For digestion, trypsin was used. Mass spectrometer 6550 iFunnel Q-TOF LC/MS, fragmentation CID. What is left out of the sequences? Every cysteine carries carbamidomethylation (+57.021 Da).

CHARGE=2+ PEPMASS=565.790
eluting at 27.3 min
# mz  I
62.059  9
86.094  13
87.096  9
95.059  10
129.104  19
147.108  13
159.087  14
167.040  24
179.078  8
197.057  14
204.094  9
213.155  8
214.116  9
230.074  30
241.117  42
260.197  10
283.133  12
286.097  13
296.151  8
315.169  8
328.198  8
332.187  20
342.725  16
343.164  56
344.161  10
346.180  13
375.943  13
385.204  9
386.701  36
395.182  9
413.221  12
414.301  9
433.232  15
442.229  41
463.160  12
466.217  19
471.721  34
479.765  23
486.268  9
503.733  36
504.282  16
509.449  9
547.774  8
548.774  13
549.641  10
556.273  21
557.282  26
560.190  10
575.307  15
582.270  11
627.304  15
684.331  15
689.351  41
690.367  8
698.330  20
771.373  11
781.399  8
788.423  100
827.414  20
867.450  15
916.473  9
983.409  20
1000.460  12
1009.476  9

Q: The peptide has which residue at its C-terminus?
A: Lysine (K)

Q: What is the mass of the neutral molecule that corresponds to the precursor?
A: Mass (neutral) 1129.565 Da, computed as (m/z − 1.00728) × 2.

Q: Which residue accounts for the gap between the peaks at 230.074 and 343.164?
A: With a residue mass of 113.084, leucine or isoleucine (L/I) matches the gap of 113.090.

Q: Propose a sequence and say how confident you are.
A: N(deam)GGLVNAATGQK (confidence 0.90)

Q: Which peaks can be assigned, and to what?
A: 86.094 Imm-L/I, 230.074 b3, 315.169 y3-17, 332.187 y3, 343.164 b4, 433.232 y4, 442.229 b5, 479.765 y10^2+, 486.268 y5-18, 504.282 y5, 556.273 b6, 557.282 p-17^2+, 575.307 y6, 627.304 b7, 689.351 y7, 698.330 b8, 781.399 b9-18, 788.423 y8

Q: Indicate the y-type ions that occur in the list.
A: y3, y4, y5, y6, y7, y8 and y10.